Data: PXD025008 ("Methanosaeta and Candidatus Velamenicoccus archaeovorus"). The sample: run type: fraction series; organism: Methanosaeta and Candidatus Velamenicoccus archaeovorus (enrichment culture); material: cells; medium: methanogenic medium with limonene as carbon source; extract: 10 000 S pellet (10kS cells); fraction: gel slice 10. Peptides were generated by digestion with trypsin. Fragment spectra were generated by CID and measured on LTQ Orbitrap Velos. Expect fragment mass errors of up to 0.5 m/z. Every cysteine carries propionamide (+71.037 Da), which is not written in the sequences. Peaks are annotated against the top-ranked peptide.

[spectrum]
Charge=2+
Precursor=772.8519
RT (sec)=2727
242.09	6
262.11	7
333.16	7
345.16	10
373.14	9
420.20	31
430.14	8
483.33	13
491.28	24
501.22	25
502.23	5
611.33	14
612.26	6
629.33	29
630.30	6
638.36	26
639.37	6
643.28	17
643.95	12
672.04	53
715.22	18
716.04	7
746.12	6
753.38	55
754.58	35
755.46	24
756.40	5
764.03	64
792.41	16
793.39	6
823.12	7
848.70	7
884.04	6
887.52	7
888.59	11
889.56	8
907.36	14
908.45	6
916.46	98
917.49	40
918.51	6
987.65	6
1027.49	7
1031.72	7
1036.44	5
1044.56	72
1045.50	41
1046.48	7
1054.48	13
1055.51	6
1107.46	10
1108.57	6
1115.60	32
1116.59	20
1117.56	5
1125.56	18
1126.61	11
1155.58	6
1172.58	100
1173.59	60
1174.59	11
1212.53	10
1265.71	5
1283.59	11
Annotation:
mz,ion
242.09,b3-H2O
262.11,y2
333.16,y3
345.16,a4
373.14,b4
420.20,y4
430.14,b5
483.33,b6-H2O
491.28,y5
501.22,b6
502.23,b6 isotope
611.33,b7-H2O
629.33,b7
630.30,b7 isotope
638.36,y6
639.37,y6 isotope
643.28,y12++
672.04,y13++
753.38,y7
764.03,precursor-H2O++
792.41,b8
793.39,b8 isotope
907.36,b9
908.45,b9 isotope
916.46,y8
917.49,y8 isotope
1027.49,y9-NH3
1036.44,b10-H2O
1044.56,y9
1045.50,y9 isotope
1054.48,b10
1055.51,b10 isotope
1107.46,b11-H2O
1115.60,y10
1116.59,y10 isotope
1125.56,b11
1126.61,b11 isotope
1155.58,y11-NH3
1172.58,y11
1173.59,y11 isotope
1212.53,b12
1265.71,b13-H2O
1283.59,b13
Best match: DSGLGAQYDFASASR, probability 99%
Mods: none
Molecular formula: C65H97N19O25
Matched intensity: 83%
Backbone bonds with an ion: 12 of 14